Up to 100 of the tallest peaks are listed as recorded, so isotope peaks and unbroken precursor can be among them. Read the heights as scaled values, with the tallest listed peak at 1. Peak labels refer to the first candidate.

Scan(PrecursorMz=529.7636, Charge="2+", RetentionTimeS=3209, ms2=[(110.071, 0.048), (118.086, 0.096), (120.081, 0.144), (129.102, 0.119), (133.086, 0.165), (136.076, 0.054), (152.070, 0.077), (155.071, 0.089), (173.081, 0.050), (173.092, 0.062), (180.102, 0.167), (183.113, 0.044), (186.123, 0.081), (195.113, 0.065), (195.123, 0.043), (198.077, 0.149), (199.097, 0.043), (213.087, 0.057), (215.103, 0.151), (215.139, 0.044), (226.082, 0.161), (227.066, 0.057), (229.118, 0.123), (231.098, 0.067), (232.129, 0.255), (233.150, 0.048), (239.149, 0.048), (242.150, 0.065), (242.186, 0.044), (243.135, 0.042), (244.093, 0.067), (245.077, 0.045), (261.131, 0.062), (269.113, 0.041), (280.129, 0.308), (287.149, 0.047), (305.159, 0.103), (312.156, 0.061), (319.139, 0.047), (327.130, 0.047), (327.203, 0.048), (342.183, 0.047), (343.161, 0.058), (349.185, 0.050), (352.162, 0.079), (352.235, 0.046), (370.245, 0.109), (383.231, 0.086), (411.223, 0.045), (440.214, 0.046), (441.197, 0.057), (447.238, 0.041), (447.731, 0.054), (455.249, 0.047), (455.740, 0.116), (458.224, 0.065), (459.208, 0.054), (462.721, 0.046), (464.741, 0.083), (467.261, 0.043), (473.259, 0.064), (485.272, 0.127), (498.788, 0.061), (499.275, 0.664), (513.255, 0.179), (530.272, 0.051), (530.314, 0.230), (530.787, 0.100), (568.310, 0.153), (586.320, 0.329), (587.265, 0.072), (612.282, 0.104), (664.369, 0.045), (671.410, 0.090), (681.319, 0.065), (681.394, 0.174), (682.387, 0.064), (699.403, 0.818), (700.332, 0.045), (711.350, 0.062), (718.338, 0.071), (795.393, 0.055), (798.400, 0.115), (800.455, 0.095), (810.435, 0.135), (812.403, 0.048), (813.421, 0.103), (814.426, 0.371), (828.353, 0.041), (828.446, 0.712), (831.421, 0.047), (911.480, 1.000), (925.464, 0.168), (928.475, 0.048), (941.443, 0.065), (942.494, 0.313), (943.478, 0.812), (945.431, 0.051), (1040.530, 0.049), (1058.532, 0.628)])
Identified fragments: 118.086 = y1 +V | 447.238 = y4 +VTE | 798.400 = y7 +VDH | 945.431 = y8 +M[Oxidation] | 261.131 = b2 +LM[Oxidation] | 612.282 = b5 +VDH | 711.350 = b6 +V | 812.403 = b7 +T | 941.443 = b8 +E | 229.118 = y2-H2O | 681.319 = y6-H2O | 342.183 = b3-H2O | 411.223 = b4-CH4SO | 110.071 = immonium H
Candidate peptides:
1) LM[Oxidation]VDHVTEV: 0.90
Mass error: +1.2 ppm; Intensity explained: 7%; Cleavages seen: 6 of 8; From protein: Steroid receptor RNA activator 1 (SRA1, Q9HD15); Protein positions: 171-179; Organism: Homo sapiens

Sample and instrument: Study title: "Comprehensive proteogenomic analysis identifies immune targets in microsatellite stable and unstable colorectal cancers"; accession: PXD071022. Derived from Homo sapiens. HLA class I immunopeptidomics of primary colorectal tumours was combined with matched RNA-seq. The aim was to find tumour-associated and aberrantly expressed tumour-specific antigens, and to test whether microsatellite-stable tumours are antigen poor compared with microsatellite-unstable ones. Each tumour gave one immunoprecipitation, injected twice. Experimental condition: material: primary tumor tissue (rectum); clinical group: rectum adenocarcinoma; extract: HLA class I peptides (W6/32 immunoprecipitation). Keep in mind that nobody digested this sample with a protease before measuring it. Measured on Orbitrap Ascend.